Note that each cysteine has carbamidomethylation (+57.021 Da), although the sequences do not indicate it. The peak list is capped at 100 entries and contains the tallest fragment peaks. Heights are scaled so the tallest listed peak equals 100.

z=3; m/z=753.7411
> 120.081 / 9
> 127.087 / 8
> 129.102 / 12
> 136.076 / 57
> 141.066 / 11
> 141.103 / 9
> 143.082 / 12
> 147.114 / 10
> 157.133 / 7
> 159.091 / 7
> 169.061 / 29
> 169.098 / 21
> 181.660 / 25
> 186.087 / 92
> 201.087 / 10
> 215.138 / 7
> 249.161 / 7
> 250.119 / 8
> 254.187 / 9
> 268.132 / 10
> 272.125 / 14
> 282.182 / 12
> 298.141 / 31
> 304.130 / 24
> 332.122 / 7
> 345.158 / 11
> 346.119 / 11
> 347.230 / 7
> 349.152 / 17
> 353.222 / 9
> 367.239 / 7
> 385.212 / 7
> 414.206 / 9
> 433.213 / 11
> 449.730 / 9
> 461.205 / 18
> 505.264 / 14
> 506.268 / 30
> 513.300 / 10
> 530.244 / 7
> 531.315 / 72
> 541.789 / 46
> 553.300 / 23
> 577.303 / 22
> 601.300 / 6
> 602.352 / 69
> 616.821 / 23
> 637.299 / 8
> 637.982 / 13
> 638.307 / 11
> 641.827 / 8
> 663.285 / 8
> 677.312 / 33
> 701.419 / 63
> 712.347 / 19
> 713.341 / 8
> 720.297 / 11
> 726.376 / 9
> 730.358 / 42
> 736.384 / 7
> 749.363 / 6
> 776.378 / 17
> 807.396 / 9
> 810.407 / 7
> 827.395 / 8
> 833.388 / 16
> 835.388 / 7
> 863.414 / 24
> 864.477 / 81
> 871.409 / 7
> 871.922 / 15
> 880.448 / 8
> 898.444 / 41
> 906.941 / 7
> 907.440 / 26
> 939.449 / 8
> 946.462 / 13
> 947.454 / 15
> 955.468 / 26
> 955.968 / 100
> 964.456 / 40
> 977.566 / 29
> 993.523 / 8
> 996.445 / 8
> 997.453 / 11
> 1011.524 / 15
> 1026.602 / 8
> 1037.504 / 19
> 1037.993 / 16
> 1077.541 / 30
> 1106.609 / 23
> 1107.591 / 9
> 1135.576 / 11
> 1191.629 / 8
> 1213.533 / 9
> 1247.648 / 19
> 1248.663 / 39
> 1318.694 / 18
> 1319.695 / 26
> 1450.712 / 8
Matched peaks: 147.114 y(1) +K, 347.230 y(3) +TV, 531.315 y(5) +PS, 602.352 y(6) +A, 701.419 y(7) +V, 864.477 y(8) +Y, 977.566 y(9) +L, 1106.609 y(10) +E, 1248.663 y(12) +AA, 345.158 b(3) +IAC, 530.244 b(5) +GQ, 730.358 b(7) +SI, 827.395 b(8) +P, 898.444 b(9) +A, 1011.524 b(10) +I, 129.102 y(1)-H2O, 513.300 y(5)-H2O, 712.347 b(7)-H2O, 713.341 b(7)-NH3, 880.448 b(9)-H2O, 993.523 b(10)-H2O, 1135.576 b(12)-H2O, 157.133 a(2), 272.125 AAE internal, 282.182 IPA internal, 346.119 CGQ internal, 553.300 PAIAAE internal, 136.076 imm(Y)
Possible peptides:
* IACGQSIPAIAAELYVAPSTVK (99%)
Calculated monoisotopic mass: 2258.1981 Da | Precursor mass error: +1.5 ppm | Matched intensity: 37% | Backbone bonds with an ion: 14 of 21 | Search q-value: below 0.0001 | Protein's organism: Mycobacterium tuberculosis | Order taken from the database: I1-C3, G4-Q5, S6-I7, P18-S19, T20-V21
Looks chimeric with: ANYPAEYMAGLLTSVGDDKDK, charge 3, m/z 753.36; its peaks: 186.087 b(2), 349.152 b(3), 505.264 y(4), 677.312 y(6), 776.378 y(7), 863.414 y(8), 964.456 y(9), 1077.541 y(10), 1247.648 y(12)

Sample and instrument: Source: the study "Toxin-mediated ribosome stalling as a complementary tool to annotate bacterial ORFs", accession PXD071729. The sample analysed here came from Mycobacterium tuberculosis H37Rv. Proteolysis: trypsin. Tandem mass spectra were obtained on Orbitrap Eclipse.